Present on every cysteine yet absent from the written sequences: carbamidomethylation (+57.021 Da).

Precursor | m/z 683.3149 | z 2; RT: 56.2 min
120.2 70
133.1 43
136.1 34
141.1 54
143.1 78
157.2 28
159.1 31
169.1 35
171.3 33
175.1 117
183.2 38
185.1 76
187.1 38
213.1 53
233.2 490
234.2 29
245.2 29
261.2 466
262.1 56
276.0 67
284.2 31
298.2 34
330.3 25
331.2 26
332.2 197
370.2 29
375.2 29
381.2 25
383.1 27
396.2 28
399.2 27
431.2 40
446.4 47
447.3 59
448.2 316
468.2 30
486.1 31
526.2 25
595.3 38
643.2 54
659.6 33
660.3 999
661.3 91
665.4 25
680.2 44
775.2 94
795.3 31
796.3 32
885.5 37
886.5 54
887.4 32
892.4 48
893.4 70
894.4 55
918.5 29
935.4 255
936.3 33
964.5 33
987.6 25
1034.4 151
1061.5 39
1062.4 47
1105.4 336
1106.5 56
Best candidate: FLAVCDPDWSR (99%)
PTMs: only the fixed ones; Formula: C61H88N16O18S; Precursor error: -2.2 ppm; Protein: Phospholipid phosphatase 2 (PLPP2, O43688); Residues: 127-137; Measured neutral mass: 1364.615 Da; Peptide ends: one end was not made by the enzyme; Order not shown by the fragments: F1-L2, P7-D8, W9-S10
What each peak is:
y(1): 175.1
y(3): 448.2
y(5): 660.3
y(6): 775.2
y(7): 935.4
y(7)^2: 468.2
y(8): 1034.4
y(9): 1105.4
b(2): 261.2
b(3): 332.2
b(8): 918.5
y(1)-H2O: 157.2
y(2)-NH3: 245.2
y(5)-NH3: 643.2
a(2): 233.2
immonium W: 159.1
y(5) 13C: 661.3
y(7) 13C: 936.3
y(9) 13C: 1106.5

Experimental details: This sample is of Homo sapiens origin. Experimental condition: run type: fraction series; strain: HCCLM3; material: cultured cells; health: hepatocellular carcinoma; medium: DMEM with 10% fetal bovine serum; extract: whole-cell lysate tryptic peptides, high-pH reversed-phase fractionated; fraction: 4. Proteolytic enzyme: trypsin. Note that the data were acquired on Q Exactive HF with HCD fragmentation. The fragment scans are low resolution (about ±0.5 m/z).